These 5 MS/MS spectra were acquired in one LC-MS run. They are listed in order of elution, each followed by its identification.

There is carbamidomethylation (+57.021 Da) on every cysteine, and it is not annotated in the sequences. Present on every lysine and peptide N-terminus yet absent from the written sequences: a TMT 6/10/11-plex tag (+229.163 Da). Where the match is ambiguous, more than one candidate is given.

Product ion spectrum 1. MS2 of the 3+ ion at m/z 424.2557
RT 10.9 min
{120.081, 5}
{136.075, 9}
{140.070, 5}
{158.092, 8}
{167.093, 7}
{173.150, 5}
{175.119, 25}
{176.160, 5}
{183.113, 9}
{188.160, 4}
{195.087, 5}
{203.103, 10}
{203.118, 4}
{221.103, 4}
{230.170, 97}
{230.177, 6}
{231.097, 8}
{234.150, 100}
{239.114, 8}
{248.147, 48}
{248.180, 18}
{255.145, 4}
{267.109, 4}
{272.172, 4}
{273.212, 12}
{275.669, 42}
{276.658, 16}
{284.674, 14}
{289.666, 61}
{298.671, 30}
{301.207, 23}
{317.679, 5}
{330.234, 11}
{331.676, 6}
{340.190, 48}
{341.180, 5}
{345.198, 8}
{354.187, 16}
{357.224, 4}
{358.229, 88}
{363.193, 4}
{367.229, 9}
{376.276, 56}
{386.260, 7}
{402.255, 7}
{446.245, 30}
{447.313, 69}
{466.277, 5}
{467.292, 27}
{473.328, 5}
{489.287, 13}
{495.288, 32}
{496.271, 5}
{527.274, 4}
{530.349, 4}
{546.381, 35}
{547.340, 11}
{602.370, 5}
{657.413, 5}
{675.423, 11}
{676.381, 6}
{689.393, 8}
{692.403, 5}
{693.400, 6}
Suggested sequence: AGHTEVAK
Estimated confidence: 0.99
Formula: C50[13C]8H97N13[15N]2O16
Mass error: +0.5 ppm
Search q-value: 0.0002
Neutral mass: 1269.745 Da
Peak assignments:
{120.081, 5} "none"
{136.075, 9} "none"
{140.070, 5} "none"
{158.092, 8} "none"
{167.093, 7} "GH-CO internal"
{173.150, 5} "none"
{175.119, 25} "none"
{176.160, 5} "none"
{183.113, 9} "none"
{188.160, 4} "none"
{195.087, 5} "GH internal"
{203.103, 10} "TE-CO internal"
{203.118, 4} "none"
{221.103, 4} "HT-H2O internal"
{230.170, 97} "intact tag"
{230.177, 6} "none"
{231.097, 8} "TE internal"
{234.150, 100} "none"
{239.114, 8} "HT internal"
{248.147, 48} "b3 2+"
{248.180, 18} "none"
{255.145, 4} "none"
{267.109, 4} "none"
{272.172, 4} "none"
{273.212, 12} "a1"
{275.669, 42} "none"
{276.658, 16} "none"
{284.674, 14} "none"
{289.666, 61} "b4-H2O 2+"
{298.671, 30} "b4 2+"
{301.207, 23} "b1"
{317.679, 5} "none"
{330.234, 11} "a2"
{331.676, 6} "none"
{340.190, 48} "none"
{341.180, 5} "none"
{345.198, 8} "none"
{354.187, 16} "b5-H2O 2+"
{357.224, 4} "none"
{358.229, 88} "b2"
{363.193, 4} "b5 2+"
{367.229, 9} "none"
{376.276, 56} "y1"
{386.260, 7} "none"
{402.255, 7} "none"
{446.245, 30} "none"
{447.313, 69} "y2"
{466.277, 5} "none"
{467.292, 27} "a3"
{473.328, 5} "none"
{489.287, 13} "none"
{495.288, 32} "b3"
{496.271, 5} "none"
{527.274, 4} "none"
{530.349, 4} "none"
{546.381, 35} "y3"
{547.340, 11} "none"
{602.370, 5} "none"
{657.413, 5} "y4-H2O"
{675.423, 11} "y4"
{676.381, 6} "none"
{689.393, 8} "none"
{692.403, 5} "none"
{693.400, 6} "none"

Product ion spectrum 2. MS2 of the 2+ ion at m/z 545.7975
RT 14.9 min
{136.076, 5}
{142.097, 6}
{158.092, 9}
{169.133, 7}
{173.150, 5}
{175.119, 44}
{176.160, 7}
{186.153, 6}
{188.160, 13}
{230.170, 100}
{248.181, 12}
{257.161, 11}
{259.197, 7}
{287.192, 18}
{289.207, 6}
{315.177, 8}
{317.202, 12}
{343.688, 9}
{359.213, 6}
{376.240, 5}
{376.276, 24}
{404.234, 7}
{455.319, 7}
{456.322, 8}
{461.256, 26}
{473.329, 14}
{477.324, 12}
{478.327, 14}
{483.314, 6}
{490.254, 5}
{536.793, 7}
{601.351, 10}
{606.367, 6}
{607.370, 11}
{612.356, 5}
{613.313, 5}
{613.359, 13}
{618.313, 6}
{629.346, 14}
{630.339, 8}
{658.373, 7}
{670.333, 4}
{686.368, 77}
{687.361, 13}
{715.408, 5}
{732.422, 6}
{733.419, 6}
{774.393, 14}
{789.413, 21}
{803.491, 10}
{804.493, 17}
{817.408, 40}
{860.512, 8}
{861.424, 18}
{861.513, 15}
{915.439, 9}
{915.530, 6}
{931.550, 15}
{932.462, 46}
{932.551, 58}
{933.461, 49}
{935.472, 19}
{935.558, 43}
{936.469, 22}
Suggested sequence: SSGPAGMVR
Estimated confidence: 0.99
Formula: C42[13C]4H80N13[15N]O14S
Mass error: +0.1 ppm
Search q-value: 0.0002
Neutral mass: 1089.580 Da
Peak assignments:
{136.076, 5} "none"
{142.097, 6} "none"
{158.092, 9} "y1-NH3"
{169.133, 7} "none"
{173.150, 5} "none"
{175.119, 44} "y1"
{176.160, 7} "none"
{186.153, 6} "none"
{188.160, 13} "none"
{230.170, 100} "intact tag"
{248.181, 12} "none"
{257.161, 11} "y2-NH3"
{259.197, 7} "none"
{287.192, 18} "none"
{289.207, 6} "a1"
{315.177, 8} "none"
{317.202, 12} "b1"
{343.688, 9} "none"
{359.213, 6} "none"
{376.240, 5} "a2"
{376.276, 24} "none"
{404.234, 7} "b2"
{455.319, 7} "none"
{456.322, 8} "none"
{461.256, 26} "b3"
{473.329, 14} "none"
{477.324, 12} "none"
{478.327, 14} "none"
{483.314, 6} "none"
{490.254, 5} "none"
{536.793, 7} "precursor-H2O 2+"
{601.351, 10} "a5"
{606.367, 6} "none"
{607.370, 11} "none"
{612.356, 5} "none"
{613.313, 5} "y6-NH3"
{613.359, 13} "none"
{618.313, 6} "none"
{629.346, 14} "b5"
{630.339, 8} "y6"
{658.373, 7} "a6"
{670.333, 4} "y7-NH3"
{686.368, 77} "b6"
{687.361, 13} "y7"
{715.408, 5} "none"
{732.422, 6} "none"
{733.419, 6} "none"
{774.393, 14} "y8"
{789.413, 21} "a7"
{803.491, 10} "none"
{804.493, 17} "none"
{817.408, 40} "b7"
{860.512, 8} "none"
{861.424, 18} "none"
{861.513, 15} "none"
{915.439, 9} "none"
{915.530, 6} "none"
{931.550, 15} "none"
{932.462, 46} "none"
{932.551, 58} "none"
{933.461, 49} "none"
{935.472, 19} "none"
{935.558, 43} "none"
{936.469, 22} "none"

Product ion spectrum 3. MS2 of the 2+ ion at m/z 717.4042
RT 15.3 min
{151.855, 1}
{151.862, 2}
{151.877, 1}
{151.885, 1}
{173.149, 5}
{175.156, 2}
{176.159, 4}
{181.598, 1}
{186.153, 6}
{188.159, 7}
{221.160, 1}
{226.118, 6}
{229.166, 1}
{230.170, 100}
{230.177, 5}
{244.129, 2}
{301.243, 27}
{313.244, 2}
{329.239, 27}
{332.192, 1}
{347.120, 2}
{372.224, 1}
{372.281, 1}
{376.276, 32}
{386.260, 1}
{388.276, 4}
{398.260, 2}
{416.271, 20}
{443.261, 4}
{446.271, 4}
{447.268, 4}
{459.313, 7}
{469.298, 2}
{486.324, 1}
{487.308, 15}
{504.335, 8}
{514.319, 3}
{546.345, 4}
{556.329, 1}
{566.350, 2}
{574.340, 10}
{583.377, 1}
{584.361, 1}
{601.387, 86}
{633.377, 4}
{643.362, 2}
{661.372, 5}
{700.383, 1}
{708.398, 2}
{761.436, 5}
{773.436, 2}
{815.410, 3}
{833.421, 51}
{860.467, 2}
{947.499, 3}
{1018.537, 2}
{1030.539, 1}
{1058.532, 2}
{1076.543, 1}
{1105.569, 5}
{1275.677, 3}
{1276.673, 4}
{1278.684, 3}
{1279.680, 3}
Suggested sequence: VSASSGDPQK
Estimated confidence: 0.99
Formula: C55[13C]8H106N14[15N]2O21
Mass error: +0.8 ppm
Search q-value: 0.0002
Neutral mass: 1432.794 Da
Peak assignments:
{151.855, 1} "none"
{151.862, 2} "none"
{151.877, 1} "none"
{151.885, 1} "none"
{173.149, 5} "none"
{175.156, 2} "none"
{176.159, 4} "none"
{181.598, 1} "none"
{186.153, 6} "none"
{188.159, 7} "none"
{221.160, 1} "none"
{226.118, 6} "PQ internal"
{229.166, 1} "none"
{230.170, 100} "intact tag"
{230.177, 5} "none"
{244.129, 2} "none"
{301.243, 27} "a1"
{313.244, 2} "none"
{329.239, 27} "b1"
{332.192, 1} "none"
{347.120, 2} "SSGD internal"
{372.224, 1} "none"
{372.281, 1} "none"
{376.276, 32} "y1"
{386.260, 1} "none"
{388.276, 4} "a2"
{398.260, 2} "b2-H2O"
{416.271, 20} "b2"
{443.261, 4} "none"
{446.271, 4} "none"
{447.268, 4} "none"
{459.313, 7} "a3"
{469.298, 2} "b3-H2O"
{486.324, 1} "y2-H2O"
{487.308, 15} "b3"
{504.335, 8} "y2"
{514.319, 3} "none"
{546.345, 4} "a4"
{556.329, 1} "b4-H2O"
{566.350, 2} "none"
{574.340, 10} "b4"
{583.377, 1} "y3-H2O"
{584.361, 1} "y3-NH3"
{601.387, 86} "y3"
{633.377, 4} "a5"
{643.362, 2} "b5-H2O"
{661.372, 5} "b5"
{700.383, 1} "b6-H2O"
{708.398, 2} "precursor-H2O 2+"
{761.436, 5} "none"
{773.436, 2} "y5"
{815.410, 3} "b7-H2O"
{833.421, 51} "b7"
{860.467, 2} "y6"
{947.499, 3} "y7"
{1018.537, 2} "y8"
{1030.539, 1} "a9"
{1058.532, 2} "b9"
{1076.543, 1} "none"
{1105.569, 5} "y9"
{1275.677, 3} "none"
{1276.673, 4} "none"
{1278.684, 3} "none"
{1279.680, 3} "none"

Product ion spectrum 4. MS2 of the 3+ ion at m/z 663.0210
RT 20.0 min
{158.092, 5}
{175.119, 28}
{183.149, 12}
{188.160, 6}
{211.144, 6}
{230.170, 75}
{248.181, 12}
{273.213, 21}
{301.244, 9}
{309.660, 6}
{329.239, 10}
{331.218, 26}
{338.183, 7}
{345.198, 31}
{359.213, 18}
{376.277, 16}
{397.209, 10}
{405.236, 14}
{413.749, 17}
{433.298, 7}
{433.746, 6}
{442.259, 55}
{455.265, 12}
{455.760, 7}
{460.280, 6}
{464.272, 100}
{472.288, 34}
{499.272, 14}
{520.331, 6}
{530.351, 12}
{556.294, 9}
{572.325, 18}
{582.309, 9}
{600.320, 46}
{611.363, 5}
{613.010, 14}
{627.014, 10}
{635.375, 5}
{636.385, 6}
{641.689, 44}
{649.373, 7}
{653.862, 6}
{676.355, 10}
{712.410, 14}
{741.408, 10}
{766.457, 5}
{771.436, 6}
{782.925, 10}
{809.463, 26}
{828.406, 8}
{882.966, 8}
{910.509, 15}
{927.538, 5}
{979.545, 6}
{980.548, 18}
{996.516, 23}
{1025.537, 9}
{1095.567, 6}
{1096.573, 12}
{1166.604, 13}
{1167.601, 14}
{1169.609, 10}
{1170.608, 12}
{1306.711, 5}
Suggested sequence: EM[+15.9949]GTPLADTPTRPVTR
Estimated confidence: 0.90
Formula: C81[13C]4H144N23[15N]O28S
Mass error: +0.2 ppm
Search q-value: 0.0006
Neutral mass: 1986.041 Da
Peak assignments:
{158.092, 5} "y1-NH3"
{175.119, 28} "y1"
{183.149, 12} "none"
{188.160, 6} "none"
{211.144, 6} "none"
{230.170, 75} "intact tag"
{248.181, 12} "none"
{273.213, 21} "none"
{301.244, 9} "none"
{309.660, 6} "none"
{329.239, 10} "none"
{331.218, 26} "a1"
{338.183, 7} "none"
{345.198, 31} "none"
{359.213, 18} "b1"
{376.277, 16} "none"
{397.209, 10} "PLAD internal"
{405.236, 14} "y7-NH3 2+"
{413.749, 17} "y7 2+"
{433.298, 7} "none"
{433.746, 6} "none"
{442.259, 55} "none"
{455.265, 12} "y4-NH3"
{455.760, 7} "y8-NH3 2+"
{460.280, 6} "none"
{464.272, 100} "y8 2+"
{472.288, 34} "y4"
{499.272, 14} "b3-CH4SO"
{520.331, 6} "none"
{530.351, 12} "none"
{556.294, 9} "none"
{572.325, 18} "none"
{582.309, 9} "none"
{600.320, 46} "b4-CH4SO"
{611.363, 5} "y5-NH3"
{613.010, 14} "none"
{627.014, 10} "none"
{635.375, 5} "none"
{636.385, 6} "none"
{641.689, 44} "precursor-CH4SO 3+"
{649.373, 7} "none"
{653.862, 6} "y12-NH3 2+"
{676.355, 10} "none"
{712.410, 14} "y6-NH3"
{741.408, 10} "y14 2+"
{766.457, 5} "none"
{771.436, 6} "none"
{782.925, 10} "none"
{809.463, 26} "y7-NH3"
{828.406, 8} "none"
{882.966, 8} "none"
{910.509, 15} "y8-NH3"
{927.538, 5} "y8"
{979.545, 6} "none"
{980.548, 18} "none"
{996.516, 23} "b8-CH4SO"
{1025.537, 9} "y9-NH3"
{1095.567, 6} "none"
{1096.573, 12} "y10-NH3"
{1166.604, 13} "none"
{1167.601, 14} "none"
{1169.609, 10} "none"
{1170.608, 12} "none"
{1306.711, 5} "y12-NH3"

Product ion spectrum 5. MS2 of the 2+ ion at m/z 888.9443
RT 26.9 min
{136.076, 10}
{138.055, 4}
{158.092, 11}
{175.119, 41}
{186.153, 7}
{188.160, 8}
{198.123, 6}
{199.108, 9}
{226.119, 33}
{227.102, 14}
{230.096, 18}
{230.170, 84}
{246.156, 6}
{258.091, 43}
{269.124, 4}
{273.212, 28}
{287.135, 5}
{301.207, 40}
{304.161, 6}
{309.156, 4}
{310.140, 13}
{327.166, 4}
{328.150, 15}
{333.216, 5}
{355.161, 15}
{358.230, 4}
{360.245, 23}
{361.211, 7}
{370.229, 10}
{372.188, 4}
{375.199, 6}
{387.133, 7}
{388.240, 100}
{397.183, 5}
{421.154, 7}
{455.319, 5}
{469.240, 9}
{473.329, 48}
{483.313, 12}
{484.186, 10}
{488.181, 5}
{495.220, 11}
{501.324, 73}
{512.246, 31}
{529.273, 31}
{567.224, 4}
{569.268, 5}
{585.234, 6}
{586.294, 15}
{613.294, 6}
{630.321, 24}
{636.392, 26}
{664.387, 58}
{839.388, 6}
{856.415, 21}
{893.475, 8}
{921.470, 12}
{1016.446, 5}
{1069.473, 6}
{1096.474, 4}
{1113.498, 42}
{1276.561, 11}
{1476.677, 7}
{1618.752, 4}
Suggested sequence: ASLYPCPETPQER
Estimated confidence: 0.99
Formula: C74[13C]4H122N19[15N]O25S
Mass error: +1.4 ppm
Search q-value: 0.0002
Neutral mass: 1775.874 Da
Peak assignments:
{136.076, 10} "imm Y"
{138.055, 4} "none"
{158.092, 11} "y1-NH3"
{175.119, 41} "y1"
{186.153, 7} "none"
{188.160, 8} "none"
{198.123, 6} "PQ-CO internal"
{199.108, 9} "TP internal"
{226.119, 33} "PQ internal"
{227.102, 14} "PE internal"
{230.096, 18} "PC-CO internal"
{230.170, 84} "intact tag"
{246.156, 6} "none"
{258.091, 43} "PC internal"
{269.124, 4} "none"
{273.212, 28} "a1"
{287.135, 5} "y2-NH3"
{301.207, 40} "b1"
{304.161, 6} "y2"
{309.156, 4} "TPQ-H2O internal"
{310.140, 13} "PET-H2O internal"
{327.166, 4} "TPQ internal"
{328.150, 15} "PET internal"
{333.216, 5} "none"
{355.161, 15} "PQE internal"
{358.230, 4} "none"
{360.245, 23} "a2"
{361.211, 7} "none"
{370.229, 10} "b2-H2O"
{372.188, 4} "none"
{375.199, 6} "none"
{387.133, 7} "CPE internal"
{388.240, 100} "b2"
{397.183, 5} "none"
{421.154, 7} "YPC internal"
{455.319, 5} "none"
{469.240, 9} "none"
{473.329, 48} "a3"
{483.313, 12} "b3-H2O"
{484.186, 10} "PCPE internal"
{488.181, 5} "CPET internal"
{495.220, 11} "none"
{501.324, 73} "b3"
{512.246, 31} "y4-NH3"
{529.273, 31} "y4"
{567.224, 4} "none"
{569.268, 5} "none"
{585.234, 6} "PCPET internal"
{586.294, 15} "none"
{613.294, 6} "y5-NH3"
{630.321, 24} "y5"
{636.392, 26} "a4"
{664.387, 58} "b4"
{839.388, 6} "y7-NH3"
{856.415, 21} "y7"
{893.475, 8} "a6"
{921.470, 12} "b6"
{1016.446, 5} "y8"
{1069.473, 6} "none"
{1096.474, 4} "y9-NH3"
{1113.498, 42} "y9"
{1276.561, 11} "y10"
{1476.677, 7} "y12"
{1618.752, 4} "none"

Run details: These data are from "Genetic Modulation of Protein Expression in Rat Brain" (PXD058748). The sample was obtained from Rattus norvegicus. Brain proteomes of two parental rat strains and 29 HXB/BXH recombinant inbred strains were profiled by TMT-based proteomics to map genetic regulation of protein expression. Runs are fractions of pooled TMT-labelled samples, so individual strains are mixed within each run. Experimental condition: material: whole brain. Protease: trypsin. Fragment spectra were generated by HCD and measured on Orbitrap Fusion.